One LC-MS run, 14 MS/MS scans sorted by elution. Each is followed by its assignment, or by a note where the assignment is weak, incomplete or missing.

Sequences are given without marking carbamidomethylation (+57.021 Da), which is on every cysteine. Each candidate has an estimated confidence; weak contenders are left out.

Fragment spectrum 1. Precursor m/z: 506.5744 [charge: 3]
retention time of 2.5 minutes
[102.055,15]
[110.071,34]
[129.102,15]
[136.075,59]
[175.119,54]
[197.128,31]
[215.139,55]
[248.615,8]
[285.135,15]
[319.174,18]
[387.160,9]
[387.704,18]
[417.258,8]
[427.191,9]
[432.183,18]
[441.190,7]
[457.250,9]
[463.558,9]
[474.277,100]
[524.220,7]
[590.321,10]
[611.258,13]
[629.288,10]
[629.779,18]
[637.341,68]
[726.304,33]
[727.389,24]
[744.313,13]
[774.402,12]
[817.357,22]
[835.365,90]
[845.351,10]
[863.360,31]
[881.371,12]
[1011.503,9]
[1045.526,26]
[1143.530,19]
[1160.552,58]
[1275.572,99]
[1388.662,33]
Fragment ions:
mz,ion
175.12,y1 +R
417.26,y3 +NK
474.28,y4 +G
637.34,y5 +Y
319.17,y5(2+)
774.40,y6 +H
387.70,y6(2+)
1045.53,y8 +RD
1160.55,y9 +D
1275.57,y10 +D
1388.66,y11 +L
463.56,y11(3+)
629.29,b5
744.31,b6 +D
881.37,b7 +H
441.19,b7(2+)
457.25,y4-NH3
1143.53,y9-NH3
629.78,y10-NH3(2+)
726.30,b6-H2O
863.36,b7-H2O
432.18,b7-H2O(2+)
102.06,a1
215.14,a2
387.16,internal DDR
524.22,internal DRDH
110.07,Imm-H
136.08,Imm-Y
Candidates: {"ELDDRDHYGNKR": "99%"}

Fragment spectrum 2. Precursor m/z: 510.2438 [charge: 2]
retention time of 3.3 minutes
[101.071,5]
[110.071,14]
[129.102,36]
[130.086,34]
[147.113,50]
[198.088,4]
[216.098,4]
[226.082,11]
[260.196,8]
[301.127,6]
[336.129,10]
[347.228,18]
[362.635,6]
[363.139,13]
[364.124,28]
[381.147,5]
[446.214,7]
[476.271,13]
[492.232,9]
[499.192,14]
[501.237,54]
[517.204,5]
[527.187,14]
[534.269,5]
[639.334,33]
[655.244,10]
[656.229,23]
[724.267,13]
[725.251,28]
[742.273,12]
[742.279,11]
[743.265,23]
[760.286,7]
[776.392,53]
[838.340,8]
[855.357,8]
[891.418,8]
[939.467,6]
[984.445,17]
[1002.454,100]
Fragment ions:
mz,ion
147.11,y1 +K
260.20,y2 +L
347.23,y3 +S
476.27,y4 +E
639.33,y5 +Y
776.39,y6 +H
891.42,y7 +D
446.21,y7(2+)
381.15,b3 +QDH
760.29,b6 +YES
129.10,y1-H2O
130.09,y1-NH3
226.08,b2-H2O
363.14,b3-H2O
364.12,b3-NH3
527.19,b4-NH3
655.24,b5-H2O
656.23,b5-NH3
742.28,b6-H2O
743.27,b6-NH3
855.36,b7-H2O
101.07,a1
216.10,a2
501.24,p-H2O(2+)
301.13,internal HY
517.20,internal HYES
110.07,Imm-H
Candidates: {"QDHYESLK": "99%"}

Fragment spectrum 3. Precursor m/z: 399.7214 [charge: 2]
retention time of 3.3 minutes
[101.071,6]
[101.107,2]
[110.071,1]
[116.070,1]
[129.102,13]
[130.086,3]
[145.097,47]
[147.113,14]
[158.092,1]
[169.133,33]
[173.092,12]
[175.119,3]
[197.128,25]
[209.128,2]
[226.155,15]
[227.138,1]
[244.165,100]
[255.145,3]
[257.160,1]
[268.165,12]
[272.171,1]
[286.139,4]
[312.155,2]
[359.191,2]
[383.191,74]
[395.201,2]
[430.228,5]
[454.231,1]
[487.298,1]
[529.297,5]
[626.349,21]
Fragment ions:
mz,ion
147.11,y1 +K
244.17,y2 +P
359.19,y3 +D
430.23,y4 +A
529.30,y5 +V
626.35,y6 +P
173.09,b2 +TA
129.10,y1-H2O
130.09,y1-NH3
226.16,y2-H2O
227.14,y2-NH3
145.10,a2
169.13,internal PV-CO
197.13,internal PV
268.17,internal APV
286.14,internal VAD
383.19,internal PVAD
101.11,Imm-K
Candidates: {"TAPVADPK": "99%"}

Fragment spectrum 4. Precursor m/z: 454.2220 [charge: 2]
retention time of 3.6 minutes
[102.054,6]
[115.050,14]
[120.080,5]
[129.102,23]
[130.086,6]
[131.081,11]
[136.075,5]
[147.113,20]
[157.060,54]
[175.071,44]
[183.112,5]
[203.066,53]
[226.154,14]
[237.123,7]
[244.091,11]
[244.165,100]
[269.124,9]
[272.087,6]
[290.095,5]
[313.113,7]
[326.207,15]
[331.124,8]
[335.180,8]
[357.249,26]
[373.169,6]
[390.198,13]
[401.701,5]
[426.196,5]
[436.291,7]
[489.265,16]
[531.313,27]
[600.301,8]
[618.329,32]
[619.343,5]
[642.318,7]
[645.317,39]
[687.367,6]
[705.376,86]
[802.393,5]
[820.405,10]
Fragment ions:
mz,ion
147.11,y1 +K
244.17,y2 +P
357.25,y3 +L
531.31,y5 +SS
705.38,y7 +SS
820.41,y8 +D
203.07,b2 +SD
290.10,b3 +S
129.10,y1-H2O
130.09,y1-NH3
226.15,y2-H2O
687.37,y7-H2O
802.39,y8-H2O
401.70,y8-H2O(2+)
272.09,b3-H2O
175.07,a2
Candidates: {"SDSSSSLPK": "99%"}

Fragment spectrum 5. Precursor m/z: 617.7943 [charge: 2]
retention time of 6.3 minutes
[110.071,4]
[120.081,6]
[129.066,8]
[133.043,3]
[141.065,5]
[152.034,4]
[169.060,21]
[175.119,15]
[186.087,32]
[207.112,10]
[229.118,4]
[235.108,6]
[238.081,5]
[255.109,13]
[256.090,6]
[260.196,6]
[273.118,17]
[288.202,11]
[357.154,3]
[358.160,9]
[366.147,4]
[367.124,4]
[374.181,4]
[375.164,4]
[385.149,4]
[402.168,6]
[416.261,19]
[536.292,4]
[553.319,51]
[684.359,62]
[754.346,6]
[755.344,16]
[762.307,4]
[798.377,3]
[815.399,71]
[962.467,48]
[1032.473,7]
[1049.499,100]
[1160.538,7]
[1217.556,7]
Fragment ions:
mz,ion
175.12,y1 +R
288.20,y2 +I
416.26,y3 +Q
553.32,y4 +H
684.36,y5 +M
815.40,y6 +M
962.47,y7 +F
1049.50,y8 +S
186.09,b2 +GQ
273.12,b3 +S
536.29,y4-NH3
798.38,y6-NH3
1032.47,y8-NH3
1160.54,y9-NH3
169.06,b2-NH3
255.11,b3-H2O
256.09,b3-NH3
207.11,internal SF-CO
235.11,internal SF
366.15,internal SFM
110.07,Imm-H
120.08,Imm-F
Candidates: {"GQSFMMHQIR": "99%"}

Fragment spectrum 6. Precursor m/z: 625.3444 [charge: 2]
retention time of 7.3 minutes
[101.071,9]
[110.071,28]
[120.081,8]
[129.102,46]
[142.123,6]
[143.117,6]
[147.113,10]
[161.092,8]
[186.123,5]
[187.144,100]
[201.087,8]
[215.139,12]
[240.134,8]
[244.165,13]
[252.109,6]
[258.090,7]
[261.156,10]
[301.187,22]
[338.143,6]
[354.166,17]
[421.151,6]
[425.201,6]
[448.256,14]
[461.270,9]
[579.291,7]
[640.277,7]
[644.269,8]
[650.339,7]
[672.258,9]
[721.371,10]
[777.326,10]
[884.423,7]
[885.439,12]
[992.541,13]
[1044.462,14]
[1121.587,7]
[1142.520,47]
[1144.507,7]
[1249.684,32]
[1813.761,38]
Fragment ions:
mz,ion
147.11,y1 +K
261.16,y2 +N
461.27,y4 +SL
992.54,y9
1121.59,y10 +E
129.10,y1-H2O
240.13,b2-H2O
1249.68,p
Candidates: {"KEMSSIISLNK": "90%"}
Apparently also in the isolation window: TLTSGGHAEHEGKPYCNHPCYAAMFGPK (5+), giving b2 215.14, y2 244.17, y3 301.19, y4 448.26, y5 579.29, y7 721.37, y9 1044.46

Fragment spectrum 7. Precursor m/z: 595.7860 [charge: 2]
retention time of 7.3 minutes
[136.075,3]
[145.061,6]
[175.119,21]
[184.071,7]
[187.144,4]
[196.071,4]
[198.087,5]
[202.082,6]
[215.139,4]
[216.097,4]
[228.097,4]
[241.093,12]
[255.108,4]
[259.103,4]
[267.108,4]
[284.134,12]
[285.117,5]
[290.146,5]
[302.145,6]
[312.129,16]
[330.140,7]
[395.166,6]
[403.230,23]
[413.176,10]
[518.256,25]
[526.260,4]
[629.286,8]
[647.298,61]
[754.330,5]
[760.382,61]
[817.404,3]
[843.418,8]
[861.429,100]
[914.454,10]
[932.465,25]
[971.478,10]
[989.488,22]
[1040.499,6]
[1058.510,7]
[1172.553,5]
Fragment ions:
mz,ion
175.12,y1 +R
290.15,y2 +D
403.23,y3 +L
518.26,y4 +D
647.30,y5 +E
760.38,y6 +L
861.43,y7 +T
932.47,y8 +A
989.49,y9 +G
202.08,b3 +GGS
259.10,b4 +G
330.14,b5 +A
629.29,y5-H2O
843.42,y7-H2O
914.45,y8-H2O
971.48,y9-H2O
1058.51,y10-H2O
184.07,b3-H2O
241.09,b4-H2O
312.13,b5-H2O
413.18,b6-H2O
526.26,b7-H2O
302.15,a5
145.06,internal GS
187.14,internal TL-CO
198.09,internal SGA-H2O
215.14,internal TL
216.10,internal SGA
Candidates: {"GGSGATLEDLDR": "99%"}

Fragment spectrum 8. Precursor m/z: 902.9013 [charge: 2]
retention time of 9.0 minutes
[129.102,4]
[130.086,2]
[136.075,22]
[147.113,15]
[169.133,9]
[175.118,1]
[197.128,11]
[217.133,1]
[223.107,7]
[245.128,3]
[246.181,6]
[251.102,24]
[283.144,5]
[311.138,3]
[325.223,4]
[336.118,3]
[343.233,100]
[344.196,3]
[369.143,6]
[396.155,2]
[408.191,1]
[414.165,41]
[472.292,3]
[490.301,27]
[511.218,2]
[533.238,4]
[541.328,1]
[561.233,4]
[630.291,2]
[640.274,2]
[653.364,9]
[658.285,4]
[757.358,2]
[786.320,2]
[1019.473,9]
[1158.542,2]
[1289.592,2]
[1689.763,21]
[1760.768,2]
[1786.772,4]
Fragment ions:
mz,ion
175.12,y1 +R
1019.47,y8
1689.76,y13
336.12,b3 +DGY
786.32,b6 +YMR
1158.54,y9-NH3
1289.59,y10-NH3
136.08,Imm-Y
Candidates: {"DGYYMRPCVLTNCR": "90%"}

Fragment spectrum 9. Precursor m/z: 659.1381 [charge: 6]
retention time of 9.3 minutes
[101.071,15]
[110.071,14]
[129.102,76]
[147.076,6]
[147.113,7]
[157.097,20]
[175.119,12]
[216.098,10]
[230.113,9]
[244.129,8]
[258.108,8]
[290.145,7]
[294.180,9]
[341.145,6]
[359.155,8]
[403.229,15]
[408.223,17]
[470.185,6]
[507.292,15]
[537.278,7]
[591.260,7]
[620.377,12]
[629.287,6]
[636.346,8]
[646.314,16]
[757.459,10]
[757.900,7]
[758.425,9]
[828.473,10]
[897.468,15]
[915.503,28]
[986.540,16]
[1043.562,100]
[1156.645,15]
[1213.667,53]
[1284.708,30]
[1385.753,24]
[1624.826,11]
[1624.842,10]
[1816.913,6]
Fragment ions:
mz,ion
175.12,y1 +R
290.15,y2 +D
403.23,y3 +I
646.31,y5 +NE
591.26,b11(2+)
629.29,y5-NH3
101.07,Imm-Q
110.07,Imm-H
Candidates: {"KELNSNHDGADETSEKEQQEAIEHIDEVQNEIDR": "60%"}

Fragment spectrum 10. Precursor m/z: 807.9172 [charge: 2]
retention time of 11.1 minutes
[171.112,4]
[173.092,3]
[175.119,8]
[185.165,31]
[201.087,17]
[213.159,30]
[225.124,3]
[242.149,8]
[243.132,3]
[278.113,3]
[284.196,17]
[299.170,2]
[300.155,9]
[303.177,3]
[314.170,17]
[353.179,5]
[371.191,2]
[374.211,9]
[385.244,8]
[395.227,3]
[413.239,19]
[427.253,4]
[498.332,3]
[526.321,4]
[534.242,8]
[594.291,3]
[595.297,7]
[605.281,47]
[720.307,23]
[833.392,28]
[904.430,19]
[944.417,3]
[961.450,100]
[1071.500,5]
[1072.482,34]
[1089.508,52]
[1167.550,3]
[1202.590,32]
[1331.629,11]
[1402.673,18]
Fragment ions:
mz,ion
175.12,y1 +R
303.18,y2 +Q
374.21,y3 +A
534.24,y4 +C
605.28,y5 +A
720.31,y6 +D
833.39,y7 +L
904.43,y8 +A
961.45,y9 +G
1089.51,y10 +Q
1202.59,y11 +L
1331.63,y12 +E
1402.67,y13 +A
213.16,b2 +LV
284.20,b3 +A
413.24,b4 +E
526.32,b5 +L
944.42,y9-NH3
1071.50,y10-H2O
1072.48,y10-NH3
395.23,b4-H2O
185.17,a2
385.24,a4
171.11,internal VA
173.09,internal AE-CO
201.09,internal AE
225.12,internal EL-H2O
242.15,internal LQ
243.13,internal EL
299.17,internal LQG
300.16,internal VAE
314.17,internal AEL
353.18,internal ELQ-H2O
371.19,internal ELQ
Candidates: {"LVAELQGALDACAQR": "99%"}

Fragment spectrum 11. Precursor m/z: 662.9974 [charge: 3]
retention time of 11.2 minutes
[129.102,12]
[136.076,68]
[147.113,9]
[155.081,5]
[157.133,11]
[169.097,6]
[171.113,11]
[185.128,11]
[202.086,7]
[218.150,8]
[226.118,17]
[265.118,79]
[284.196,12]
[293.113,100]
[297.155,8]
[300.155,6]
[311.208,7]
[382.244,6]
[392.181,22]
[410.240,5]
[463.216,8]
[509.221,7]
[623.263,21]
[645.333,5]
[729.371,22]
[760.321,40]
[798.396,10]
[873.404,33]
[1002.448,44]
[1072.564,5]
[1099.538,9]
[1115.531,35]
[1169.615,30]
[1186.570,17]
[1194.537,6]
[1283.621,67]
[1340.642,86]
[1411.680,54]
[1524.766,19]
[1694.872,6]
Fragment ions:
mz,ion
147.11,y1 +K
218.15,y2 +A
509.22,y4 +CM
623.26,y5 +N
760.32,y6 +H
873.40,y7 +L
1002.45,y8 +E
1115.53,y9 +L
1186.57,y10 +A
1283.62,y11 +P
1340.64,y12 +G
1411.68,y13 +A
1524.77,y14 +L
798.40,y15(2+) +A
1694.87,y16 +V
293.11,b2 +YE
392.18,b3 +V
463.22,b4 +A
129.10,y1-H2O
265.12,a2
155.08,internal GP
157.13,internal AL-CO
169.10,internal PA
171.11,internal VA
185.13,internal AL
226.12,internal AGP
284.20,internal VAL
297.16,internal AGPA
300.16,internal EVA
136.08,Imm-Y
Candidates: {"YEVALAGPALELHNCMAK": "99%"}

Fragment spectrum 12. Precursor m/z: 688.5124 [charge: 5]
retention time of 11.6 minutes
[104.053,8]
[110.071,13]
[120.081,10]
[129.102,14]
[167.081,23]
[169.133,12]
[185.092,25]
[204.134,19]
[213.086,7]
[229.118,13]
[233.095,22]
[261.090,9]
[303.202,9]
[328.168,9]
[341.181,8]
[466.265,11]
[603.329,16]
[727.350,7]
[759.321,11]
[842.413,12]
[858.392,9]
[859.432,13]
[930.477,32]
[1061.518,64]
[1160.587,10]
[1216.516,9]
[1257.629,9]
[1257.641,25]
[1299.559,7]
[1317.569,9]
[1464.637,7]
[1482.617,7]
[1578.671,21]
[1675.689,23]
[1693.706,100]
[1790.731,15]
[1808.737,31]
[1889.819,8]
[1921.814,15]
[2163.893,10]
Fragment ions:
mz,ion
204.13,y2 +GK
303.20,y3 +V
466.27,y4 +Y
603.33,y5 +H
930.48,y8 +AQQ
1061.52,y9 +M
1160.59,y10 +V
1257.64,y11 +P
261.09,b2 +EM
129.10,y1-H2O
842.41,y7-NH3
2163.89,b18-H2O
233.10,a2
185.09,internal DP-CO
213.09,internal DP
229.12,internal ID
328.17,internal PVM
341.18,internal PDK
104.05,Imm-M
110.07,Imm-H
120.08,Imm-F
Candidates: {"EMIDPDKFCSLCHATFNDPVMAQQHYVGK": "90%"}

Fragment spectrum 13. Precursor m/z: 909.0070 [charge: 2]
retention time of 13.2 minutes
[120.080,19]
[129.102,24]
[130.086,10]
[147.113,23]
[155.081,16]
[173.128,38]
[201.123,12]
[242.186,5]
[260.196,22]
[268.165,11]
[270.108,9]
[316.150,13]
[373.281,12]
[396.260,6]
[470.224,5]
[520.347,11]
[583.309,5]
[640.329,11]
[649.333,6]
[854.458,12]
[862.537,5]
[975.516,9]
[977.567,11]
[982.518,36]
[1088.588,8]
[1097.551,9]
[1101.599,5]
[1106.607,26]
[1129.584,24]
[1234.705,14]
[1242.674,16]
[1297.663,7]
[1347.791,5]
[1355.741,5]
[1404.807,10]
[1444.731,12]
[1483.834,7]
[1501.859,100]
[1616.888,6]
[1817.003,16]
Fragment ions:
mz,ion
147.11,y1 +K
260.20,y2 +I
373.28,y3 +L
520.35,y4 +F
862.54,y7 +TLQ
977.57,y8 +D
1106.61,y9 +E
1234.71,y10 +K
1347.79,y11 +L
1404.81,y12 +G
1501.86,y13 +P
1616.89,y14 +D
201.12,b2 +SI
316.15,b3 +D
470.22,b5 +PG
583.31,b6 +L
1297.66,b12
649.33,b12(2+)
1444.73,b13 +F
129.10,y1-H2O
130.09,y1-NH3
242.19,y2-H2O
1088.59,y9-H2O
640.33,b12-H2O(2+)
173.13,a2
1817.00,p
155.08,internal PG
268.17,internal PGL
270.11,internal DPG
396.26,internal PGLK
120.08,Imm-F
Candidates: {"SIDPGLKEDTLQFLIK": "99%"}

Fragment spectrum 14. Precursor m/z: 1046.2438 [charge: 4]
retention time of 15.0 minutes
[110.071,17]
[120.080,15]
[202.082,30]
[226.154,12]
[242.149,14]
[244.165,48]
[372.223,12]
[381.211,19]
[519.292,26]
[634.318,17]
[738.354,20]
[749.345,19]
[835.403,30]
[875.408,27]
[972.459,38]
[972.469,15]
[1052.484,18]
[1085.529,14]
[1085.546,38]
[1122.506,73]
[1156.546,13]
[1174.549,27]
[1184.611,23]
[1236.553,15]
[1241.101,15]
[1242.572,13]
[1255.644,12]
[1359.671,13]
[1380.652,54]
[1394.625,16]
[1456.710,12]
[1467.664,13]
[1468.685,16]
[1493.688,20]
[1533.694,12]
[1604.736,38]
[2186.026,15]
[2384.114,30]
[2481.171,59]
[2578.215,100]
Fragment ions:
mz,ion
244.17,y2 +PK
372.22,y4 +GA
519.29,y5 +F
634.32,y6 +D
749.35,y7 +D
1122.51,y10 +PFE
1236.55,y11 +N
1394.63,y13 +AS
1493.69,y14 +V
2186.03,y20
2384.11,y22 +PT
2481.17,y23 +P
1241.10,y23(2+)
2578.22,y24 +P
202.08,b2 +SN
1156.55,b11
1533.69,b14 +TEF
1604.74,b15 +A
226.15,y2-H2O
110.07,Imm-H
120.08,Imm-F
Candidates: {"SNTQGPAYSHLTEFAPPPTPMVDHLVASNPFEDDFGAPK": "90%"}

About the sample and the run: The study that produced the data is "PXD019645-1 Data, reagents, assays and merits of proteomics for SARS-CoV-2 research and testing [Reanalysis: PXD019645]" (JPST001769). The data also served to build spectral libraries for DIA and PRM assays of SARS-CoV-2 proteins. Digestion enzyme: trypsin. The measurements were made on Orbitrap Fusion Lumos.